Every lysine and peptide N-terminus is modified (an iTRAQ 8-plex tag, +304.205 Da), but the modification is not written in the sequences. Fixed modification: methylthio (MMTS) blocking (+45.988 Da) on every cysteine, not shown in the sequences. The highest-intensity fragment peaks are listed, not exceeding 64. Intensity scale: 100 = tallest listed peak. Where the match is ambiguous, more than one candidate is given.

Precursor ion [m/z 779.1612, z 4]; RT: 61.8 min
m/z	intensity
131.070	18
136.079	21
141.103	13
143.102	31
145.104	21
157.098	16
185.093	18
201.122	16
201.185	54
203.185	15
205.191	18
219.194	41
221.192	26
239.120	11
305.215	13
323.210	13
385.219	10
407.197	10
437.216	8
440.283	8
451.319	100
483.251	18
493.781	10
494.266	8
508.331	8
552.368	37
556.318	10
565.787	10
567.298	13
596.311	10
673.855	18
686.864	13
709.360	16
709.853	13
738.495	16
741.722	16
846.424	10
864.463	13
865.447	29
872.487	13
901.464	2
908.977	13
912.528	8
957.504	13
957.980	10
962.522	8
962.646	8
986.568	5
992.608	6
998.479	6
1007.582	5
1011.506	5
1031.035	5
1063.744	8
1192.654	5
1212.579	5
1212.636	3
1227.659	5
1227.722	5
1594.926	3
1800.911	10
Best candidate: NHMWIFVNALIENPTFDSQTK
Match confidence: very likely
Modifications: only the fixed ones; Formula: C128[13C]14H217N35[15N]2O39S; Calculated mass: 3112.6266 Da; Precursor error: -3.5 ppm; Bonds covered: 7 of 20; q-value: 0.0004; Order taken from the database: N1-H2, M3-W4, I5-F6, V7-N8, A9-N13, P14-Q19
Annotated peaks:
- y1, 451.319
- y2, 552.368
- y8, 1227.659
- b2, 556.318
- b4^2, 437.216
- b6^2, 567.298
- b8^2, 673.855
- y5-H2O, 864.463
- y5-NH3, 865.447
- whole tag, 305.215

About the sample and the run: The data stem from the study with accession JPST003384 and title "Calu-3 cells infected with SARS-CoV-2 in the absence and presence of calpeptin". This one is from Homo sapiens. Sample conditions: strain: Calu-3; material: cells. Proteins were subjected to digestion with trypsin. Measured on TripleTOF 5600.